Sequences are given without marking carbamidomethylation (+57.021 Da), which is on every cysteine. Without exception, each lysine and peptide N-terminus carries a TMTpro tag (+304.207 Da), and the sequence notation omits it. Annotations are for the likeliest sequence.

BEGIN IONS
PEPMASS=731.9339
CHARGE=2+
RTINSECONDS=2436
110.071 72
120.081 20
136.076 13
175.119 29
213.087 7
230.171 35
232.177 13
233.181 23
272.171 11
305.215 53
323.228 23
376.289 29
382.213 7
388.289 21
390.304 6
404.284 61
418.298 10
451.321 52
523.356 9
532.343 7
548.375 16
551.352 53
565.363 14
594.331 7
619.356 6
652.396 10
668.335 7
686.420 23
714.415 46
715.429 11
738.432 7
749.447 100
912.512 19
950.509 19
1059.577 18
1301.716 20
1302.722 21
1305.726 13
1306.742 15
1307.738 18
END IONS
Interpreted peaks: 451.321 = y1 +K; 565.363 = y2 +N; 652.396 = y3 +S; 749.447 = y4 +P; 912.512 = y5 +Y; 1059.577 = y6 +F; 404.284 = b1 +V; 551.352 = b2 +F; 714.415 = b3 +Y; 376.289 = a1; 523.356 = a2; 686.420 = a3; 120.081 = imm F; 136.076 = imm Y; 305.215 = cleaved tag
Sequences that fit:
* VFYPSNK (prob. 99%)
Modified residues: only the fixed ones | Molecular formula: C57[13C]14H109N11[15N]4O17 | Monoisotopic mass: 1461.8477 Da | Mass error: +3.8 ppm | Intensity explained: 55% | Bonds covered: 6 of 6 | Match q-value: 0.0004 | Source protein: DNA polymerase epsilon subunit 2 (POLE2, P56282) | Organism: Homo sapiens | Neutral mass: 1461.853 Da

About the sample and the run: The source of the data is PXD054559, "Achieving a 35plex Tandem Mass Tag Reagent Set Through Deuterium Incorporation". Origin (species): Homo sapiens. Recorded for this sample: material: cells. Proteins were cut into peptides with trypsin. Peptides were fragmented with HCD.